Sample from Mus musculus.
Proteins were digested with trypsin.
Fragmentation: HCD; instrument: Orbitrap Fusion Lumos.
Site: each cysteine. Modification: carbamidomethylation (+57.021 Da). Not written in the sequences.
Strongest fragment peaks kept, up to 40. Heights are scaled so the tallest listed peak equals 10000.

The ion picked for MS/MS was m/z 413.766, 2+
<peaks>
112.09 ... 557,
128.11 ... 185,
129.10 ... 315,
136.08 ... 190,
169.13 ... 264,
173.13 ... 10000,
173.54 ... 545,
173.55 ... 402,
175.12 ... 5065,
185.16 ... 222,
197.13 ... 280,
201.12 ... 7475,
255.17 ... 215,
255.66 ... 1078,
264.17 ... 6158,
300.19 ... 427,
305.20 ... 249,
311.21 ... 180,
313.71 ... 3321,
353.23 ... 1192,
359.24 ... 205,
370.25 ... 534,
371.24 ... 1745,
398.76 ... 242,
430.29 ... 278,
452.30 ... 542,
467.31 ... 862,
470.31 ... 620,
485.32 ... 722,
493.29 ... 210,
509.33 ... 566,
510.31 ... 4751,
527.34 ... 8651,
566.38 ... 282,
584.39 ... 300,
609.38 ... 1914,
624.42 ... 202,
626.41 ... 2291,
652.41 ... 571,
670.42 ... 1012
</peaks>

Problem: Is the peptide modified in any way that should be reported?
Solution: Negative.

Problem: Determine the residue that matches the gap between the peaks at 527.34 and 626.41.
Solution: That is a gap of 99.07, so it matches valine (V) (residue mass 99.07).

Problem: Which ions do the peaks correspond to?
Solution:
y1 +R 175.12
y3 +VR 430.29
y4 +P 527.34
y4^2 264.17
y5 +V 626.41
y5^2 313.71
y6^2 +I 370.25
b2 +SI 201.12
b3 +V 300.19
b6 +PVR 652.41
y4-H2O 509.33
y4-NH3 510.31
y4-NH3^2 255.66
y5-NH3 609.38
y5-NH3^2 305.20
a2 173.13
a6 624.42
int. VP-CO 169.13
int. VP 197.13
int. PVR 353.23
int. VPVR 452.30
imm(R-NH3) 112.09

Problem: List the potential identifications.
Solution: SIVPVRR (98%)